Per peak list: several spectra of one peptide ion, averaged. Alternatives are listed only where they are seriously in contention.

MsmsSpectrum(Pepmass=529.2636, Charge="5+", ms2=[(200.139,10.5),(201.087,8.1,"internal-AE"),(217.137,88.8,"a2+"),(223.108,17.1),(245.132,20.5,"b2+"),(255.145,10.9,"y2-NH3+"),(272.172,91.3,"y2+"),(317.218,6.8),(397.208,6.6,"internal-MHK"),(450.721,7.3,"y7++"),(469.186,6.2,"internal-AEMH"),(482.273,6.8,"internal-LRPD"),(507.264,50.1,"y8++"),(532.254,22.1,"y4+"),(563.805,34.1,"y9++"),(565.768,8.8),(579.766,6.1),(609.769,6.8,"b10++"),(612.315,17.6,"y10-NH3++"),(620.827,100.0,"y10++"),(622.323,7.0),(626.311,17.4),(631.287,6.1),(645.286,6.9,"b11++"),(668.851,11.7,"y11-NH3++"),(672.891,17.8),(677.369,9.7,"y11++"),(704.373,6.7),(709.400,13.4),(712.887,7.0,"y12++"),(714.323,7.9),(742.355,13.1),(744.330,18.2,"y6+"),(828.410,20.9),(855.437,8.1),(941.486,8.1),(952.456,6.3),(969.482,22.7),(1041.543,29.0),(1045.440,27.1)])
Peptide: MIAEMHKDFDALNILRPDMEPR (prob. 90%)
Chemical formula: C114H184N32O34S3
Monoisotopic mass: 2641.2815 Da
Explained intensity: 67%
Backbone bonds with an ion: 10 of 21
Protein: Cysteine--tRNA ligase (cysS, P21888)
Location: 92-113
Taxon: Escherichia coli

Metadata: Species sampled: Escherichia coli. Fragmentation by HCD.